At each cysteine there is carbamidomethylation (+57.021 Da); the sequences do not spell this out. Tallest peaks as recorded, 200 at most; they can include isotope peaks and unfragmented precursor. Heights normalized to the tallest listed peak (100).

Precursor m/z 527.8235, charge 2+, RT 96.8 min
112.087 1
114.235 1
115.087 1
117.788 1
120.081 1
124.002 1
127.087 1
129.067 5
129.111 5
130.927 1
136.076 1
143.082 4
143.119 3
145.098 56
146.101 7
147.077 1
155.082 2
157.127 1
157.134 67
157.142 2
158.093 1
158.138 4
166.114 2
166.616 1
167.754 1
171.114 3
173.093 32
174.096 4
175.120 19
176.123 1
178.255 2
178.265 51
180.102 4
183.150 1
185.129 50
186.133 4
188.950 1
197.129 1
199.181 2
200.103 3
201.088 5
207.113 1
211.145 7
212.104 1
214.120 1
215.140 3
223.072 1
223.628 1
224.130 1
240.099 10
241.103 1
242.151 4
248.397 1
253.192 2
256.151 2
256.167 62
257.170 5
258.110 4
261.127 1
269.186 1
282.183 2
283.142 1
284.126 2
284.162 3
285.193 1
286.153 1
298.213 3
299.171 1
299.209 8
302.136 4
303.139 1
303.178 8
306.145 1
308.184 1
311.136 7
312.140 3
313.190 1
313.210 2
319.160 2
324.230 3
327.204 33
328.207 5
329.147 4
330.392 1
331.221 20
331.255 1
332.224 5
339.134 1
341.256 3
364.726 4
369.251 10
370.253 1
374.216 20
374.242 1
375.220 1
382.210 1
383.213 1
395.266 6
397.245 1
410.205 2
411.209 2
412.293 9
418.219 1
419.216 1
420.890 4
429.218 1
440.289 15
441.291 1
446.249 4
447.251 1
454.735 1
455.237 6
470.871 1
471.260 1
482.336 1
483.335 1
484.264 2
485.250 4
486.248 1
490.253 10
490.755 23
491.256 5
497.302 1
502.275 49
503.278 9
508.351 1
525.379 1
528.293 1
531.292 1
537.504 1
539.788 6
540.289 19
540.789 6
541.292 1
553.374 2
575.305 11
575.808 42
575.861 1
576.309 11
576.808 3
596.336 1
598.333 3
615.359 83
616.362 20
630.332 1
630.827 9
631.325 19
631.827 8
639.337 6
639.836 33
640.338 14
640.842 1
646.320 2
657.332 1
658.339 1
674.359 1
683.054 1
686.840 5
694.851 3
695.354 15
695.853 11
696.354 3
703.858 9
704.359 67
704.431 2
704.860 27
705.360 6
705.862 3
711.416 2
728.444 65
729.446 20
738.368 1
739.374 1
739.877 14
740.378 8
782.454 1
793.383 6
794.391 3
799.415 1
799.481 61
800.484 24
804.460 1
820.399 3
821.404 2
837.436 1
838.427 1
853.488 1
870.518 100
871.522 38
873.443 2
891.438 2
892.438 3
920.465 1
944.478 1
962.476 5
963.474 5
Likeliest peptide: ALAALLQAQR
ID confidence: confident, 99%
Other candidates: none
Formula: C46H83N15O13
Calculated monoisotopic mass: 1053.6295 Da
Matched intensity: 51%
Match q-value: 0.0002
Stretches of unproven order: A1-L2
Fragment assignments: y8 870.518; y5 615.359; a2 157.134; y6 728.444; b3 256.167; y7 799.481; b2 185.129; y4 502.275; y8 iso1 871.522; b4 327.204; y7 iso1 800.484; y3 374.216; y5 iso1 616.362; y6 iso1 729.446; y1 175.120; b5 440.289; int LAAL 369.251; y4 iso1 503.278; a5 412.293; y2 303.178; a4 299.209; b4 iso1 328.207; b3 iso1 257.170; int LQ 242.151; y6++ 364.726; a2 iso1 158.138; int AA 143.082; b2 iso1 186.133; y4-NH3 485.250; int ALL 298.213; y5-NH3 598.333; int QA 200.103; y6-NH3 711.416; b6 553.374; y4-H2O 484.264; y3 iso1 375.220; int AA-CO 115.087; y7-NH3 782.454; y5++ 308.184; immonium R-NH3 112.087; int LAAL iso1 370.253; b5 iso1 441.291; a6 525.379; y1 iso1 176.123; y2-NH3 286.153; y8-NH3 853.488; y1-NH3 158.093; int LQA 313.190

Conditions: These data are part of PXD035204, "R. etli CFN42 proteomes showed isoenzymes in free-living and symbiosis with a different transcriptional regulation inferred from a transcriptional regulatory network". The sample is from Rhizobium etli CFN 42. Conditions of this sample: strain: CFN42; material: bacteroids from root nodules; setting: symbiosis with Phaseolus vulgaris; time: 18 days post-inoculation. The proteins underwent trypsin digestion. MS2 spectra: HCD, acquired on LTQ.